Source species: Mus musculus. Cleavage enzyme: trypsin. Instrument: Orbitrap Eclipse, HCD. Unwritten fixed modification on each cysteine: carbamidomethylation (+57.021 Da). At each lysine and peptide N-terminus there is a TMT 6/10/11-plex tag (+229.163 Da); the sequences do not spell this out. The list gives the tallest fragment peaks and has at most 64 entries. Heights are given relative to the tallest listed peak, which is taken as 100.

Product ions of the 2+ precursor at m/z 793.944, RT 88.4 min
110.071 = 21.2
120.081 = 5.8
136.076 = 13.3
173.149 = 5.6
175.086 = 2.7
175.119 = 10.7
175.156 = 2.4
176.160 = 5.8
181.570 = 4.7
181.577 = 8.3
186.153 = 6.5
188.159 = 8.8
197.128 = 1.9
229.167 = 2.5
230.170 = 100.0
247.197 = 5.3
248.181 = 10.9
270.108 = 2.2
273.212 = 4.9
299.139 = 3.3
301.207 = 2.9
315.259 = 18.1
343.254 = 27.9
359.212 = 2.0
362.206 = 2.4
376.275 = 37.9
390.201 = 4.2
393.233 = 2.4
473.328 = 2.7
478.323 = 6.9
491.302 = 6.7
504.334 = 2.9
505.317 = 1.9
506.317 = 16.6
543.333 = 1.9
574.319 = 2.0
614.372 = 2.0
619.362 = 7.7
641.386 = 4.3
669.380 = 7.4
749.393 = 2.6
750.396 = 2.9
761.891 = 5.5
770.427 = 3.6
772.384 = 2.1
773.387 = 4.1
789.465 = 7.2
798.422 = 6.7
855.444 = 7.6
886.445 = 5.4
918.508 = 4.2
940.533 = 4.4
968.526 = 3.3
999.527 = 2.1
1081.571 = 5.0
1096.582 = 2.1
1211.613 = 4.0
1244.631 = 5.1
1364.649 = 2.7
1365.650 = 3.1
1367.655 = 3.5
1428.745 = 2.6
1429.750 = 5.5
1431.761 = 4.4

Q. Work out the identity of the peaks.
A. 376.275 (y1); 491.302 (y2); 619.362 (y3); 789.465 (y5); 918.508 (y6); 1081.571 (y7); 1244.631 (y8); 343.254 (b1); 506.317 (b2); 669.380 (b3); 798.422 (b4); 855.444 (b5); 968.526 (b6); 1096.582 (b7); 1211.613 (b8); 315.259 (a1); 478.323 (a2); 641.386 (a3); 770.427 (a4); 940.533 (a6); 136.076 (imm Y); 230.170 (cleaved tag)

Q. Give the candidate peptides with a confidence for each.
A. LYYEGLQDK, probability 0.99

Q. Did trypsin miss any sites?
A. Zero missed sites.